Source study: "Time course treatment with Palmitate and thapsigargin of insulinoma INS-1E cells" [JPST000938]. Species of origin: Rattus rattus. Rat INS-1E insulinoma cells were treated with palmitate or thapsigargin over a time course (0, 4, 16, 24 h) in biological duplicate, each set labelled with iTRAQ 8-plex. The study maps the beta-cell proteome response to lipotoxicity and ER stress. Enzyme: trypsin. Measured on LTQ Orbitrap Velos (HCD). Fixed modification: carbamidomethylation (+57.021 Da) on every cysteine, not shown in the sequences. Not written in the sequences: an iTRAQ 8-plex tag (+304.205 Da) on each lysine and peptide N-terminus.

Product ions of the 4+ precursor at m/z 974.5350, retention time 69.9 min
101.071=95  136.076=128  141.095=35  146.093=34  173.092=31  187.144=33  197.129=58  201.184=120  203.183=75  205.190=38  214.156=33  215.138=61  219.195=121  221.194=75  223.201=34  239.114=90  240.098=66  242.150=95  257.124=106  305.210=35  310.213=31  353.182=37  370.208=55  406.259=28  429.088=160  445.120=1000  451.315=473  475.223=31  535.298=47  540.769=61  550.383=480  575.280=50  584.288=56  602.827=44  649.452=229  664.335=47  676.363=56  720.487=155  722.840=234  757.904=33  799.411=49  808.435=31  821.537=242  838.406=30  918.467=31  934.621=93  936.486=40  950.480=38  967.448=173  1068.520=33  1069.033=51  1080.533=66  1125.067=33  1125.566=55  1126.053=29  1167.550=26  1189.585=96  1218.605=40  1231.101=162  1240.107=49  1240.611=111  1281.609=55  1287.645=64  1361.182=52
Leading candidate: TEESSELSNYVIQVDHLETIQQLLTAVVK
Confidence in the match: 99%
Mods: only the fixed ones
Theoretical neutral mass: 3894.1087 Da
Mass error: +0.6 ppm
Backbone bonds with an ion: 16 of 28
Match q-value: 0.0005
Observed mass: 3894.111 Da
Fragment ions: immonium Q 101.071; immonium Y 136.076; internal-TA 173.092; internal-TI-28 187.144; internal-TI-18 197.129; internal-IQ-28 214.156; internal-TI 215.138; internal-IQ 242.150; internal-QQ 257.124; tag ion 305.210; internal-IQQ 370.208; b1 406.259; y1 451.315; b2 535.298; y2 550.383; y3 649.452; y4 720.487; y5 821.537; b5 838.406; y6 934.621; b6 967.448; b16^2+ 1068.520; b16^2+ M+1 1069.033; b7 1080.533; b17^2+ 1125.067; b17^2+ M+1 1125.566; b17^2+ M+2 1126.053; b18^2+ 1189.585; b19-18^2+ 1231.101; b19^2+ 1240.107; b19^2+ M+1 1240.611; b9 1281.609; b20-18^2+ 1287.645